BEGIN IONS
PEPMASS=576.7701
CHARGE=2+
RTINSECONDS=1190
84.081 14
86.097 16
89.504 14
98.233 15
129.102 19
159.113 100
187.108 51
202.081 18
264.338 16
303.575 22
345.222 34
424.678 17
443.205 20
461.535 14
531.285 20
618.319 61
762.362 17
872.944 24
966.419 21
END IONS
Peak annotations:
345.222 → y(3)
531.285 → y(5)
618.319 → y(6)
966.419 → y(9)
187.108 → b(2)
159.113 → a(2)
202.081 → SN internal
86.097 → Imm-L/I
Call: SVSNM(+15.99)SADLGR - probable
Monoisotopic mass: 1151.5241 Da
Intensity explained: 63%
Source protein: Lipid transferase CIDEB (CIDEB, Q3T191)
Protein positions: 15-25
Measured neutral mass: 1151.526 Da
Stretches of unproven order: S1-V2, S3-M5, A7-D8, L9-R11

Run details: Species of origin: Bos taurus. Recorded for this sample: strain: German Holstein; material: kidney cortex and medulla; medium: total mixed ration, 15% crude protein. Digested with trypsin. The measurements were made on Q Exactive HF.